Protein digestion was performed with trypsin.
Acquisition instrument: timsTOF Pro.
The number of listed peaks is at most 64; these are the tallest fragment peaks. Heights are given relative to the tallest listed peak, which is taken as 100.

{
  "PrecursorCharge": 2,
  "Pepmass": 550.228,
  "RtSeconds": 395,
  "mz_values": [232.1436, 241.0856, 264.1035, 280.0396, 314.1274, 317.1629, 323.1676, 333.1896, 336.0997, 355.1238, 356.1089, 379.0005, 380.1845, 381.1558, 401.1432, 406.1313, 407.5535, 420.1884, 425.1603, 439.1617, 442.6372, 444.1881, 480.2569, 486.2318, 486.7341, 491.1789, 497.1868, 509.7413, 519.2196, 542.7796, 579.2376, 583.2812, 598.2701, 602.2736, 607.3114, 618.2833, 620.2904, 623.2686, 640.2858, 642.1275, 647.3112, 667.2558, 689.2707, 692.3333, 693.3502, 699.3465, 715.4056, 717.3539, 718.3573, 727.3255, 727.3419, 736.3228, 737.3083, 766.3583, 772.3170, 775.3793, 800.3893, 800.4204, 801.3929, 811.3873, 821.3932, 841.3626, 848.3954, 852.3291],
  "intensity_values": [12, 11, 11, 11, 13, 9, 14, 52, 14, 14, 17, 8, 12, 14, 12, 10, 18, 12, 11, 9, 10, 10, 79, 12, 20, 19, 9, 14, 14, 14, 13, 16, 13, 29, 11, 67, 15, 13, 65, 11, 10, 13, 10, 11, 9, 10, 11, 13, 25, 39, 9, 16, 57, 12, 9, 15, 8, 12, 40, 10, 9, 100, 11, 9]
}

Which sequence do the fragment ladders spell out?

Taking the precursor at m/z 550.228 with its charge of 2+, we get a neutral mass of 1098.441 Da.

y-ion series, C-terminus onward, starting at 19.018 (water plus a proton):
y2 232.1436: +213.1258 = possibly G + R, or N + V
y3 333.1896: +101.0460 = T
y4 480.2569: +147.0673 = F
y5 640.2858: +160.0289 = C(+57.02)
y6 727.3255: +87.0397 = S
y7 841.3626: +114.0371 = N
Step from the last y ion to MH+: 258.09 = a gap consistent with E + E

Combined: {258.09}NSC(+57.02)FT{213.1258}. These steps give only the mass of each gap.

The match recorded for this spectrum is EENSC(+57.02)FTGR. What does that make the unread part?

Gap 258.09 -> EE (258.085)
Gap 213.1258 -> GR (213.123)
The peptide's calculated mass is 1098.440 Da.

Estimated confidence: 99%
Assigned peaks: y2 232.1436; b2-H2O 241.0856; y3 333.1896; b3-H2O 355.1238; b3-NH3 356.1089; y4 480.2569; y5-NH3 623.2686; y5 640.2858; y6 727.3255; y7 841.3626